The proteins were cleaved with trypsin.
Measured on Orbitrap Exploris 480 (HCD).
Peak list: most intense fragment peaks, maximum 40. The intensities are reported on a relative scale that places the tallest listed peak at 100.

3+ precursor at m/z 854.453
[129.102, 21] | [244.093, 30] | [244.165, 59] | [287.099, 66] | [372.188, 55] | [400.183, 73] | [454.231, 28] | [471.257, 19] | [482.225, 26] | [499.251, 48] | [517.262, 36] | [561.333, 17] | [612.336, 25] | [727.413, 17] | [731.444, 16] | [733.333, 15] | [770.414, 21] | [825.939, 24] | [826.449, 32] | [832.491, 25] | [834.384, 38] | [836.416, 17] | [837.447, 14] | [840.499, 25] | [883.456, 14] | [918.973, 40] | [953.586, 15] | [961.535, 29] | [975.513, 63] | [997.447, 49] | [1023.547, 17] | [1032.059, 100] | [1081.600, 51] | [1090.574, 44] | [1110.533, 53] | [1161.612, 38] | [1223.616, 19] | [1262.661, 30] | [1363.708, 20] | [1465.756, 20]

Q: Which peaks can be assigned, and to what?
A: 244.17 is y2 +PK, 517.26 is y5 +GSE, 733.33 is y7 +TD, 834.38 is y8 +T, 997.45 is y9 +Y, 1110.53 is y10 +L, 1223.62 is y11 +I, 1465.76 is y13 +NK, 825.94 is y15 2+ +GK, 883.46 is y16 2+ +D, 918.97 is y17 2+ +A, 975.51 is y18 2+ +I, 1032.06 is y19 2+ +I, 287.10 is b3 +GDN, 400.18 is b4 +L, 499.25 is b5 +V, 612.34 is b6 +I, 129.10 is y1-H2O, 1023.55 is y19-NH3 2+, 482.23 is b5-NH3, 372.19 is a4, 471.26 is a5, 244.09 is internal ADG

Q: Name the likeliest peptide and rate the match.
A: GDNLVIIADGKNKILYTTDGSEPK (0.99)

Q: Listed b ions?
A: b3, b4, b5 and b6.

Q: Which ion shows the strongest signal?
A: m/z 1032.059 is labelled y19 2+, which refers to the last 19 residues (IIADGKNKILYTTDGSEPK), charge 2+.

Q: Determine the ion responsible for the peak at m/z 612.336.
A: m/z 612.336 is due to b6, that is, the first 6 residues (GDNLVI), charge 1+.

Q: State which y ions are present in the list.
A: y2, y5, y7, y8, y9, y10, y11, y13, y15, y16, y17, y18 and y19.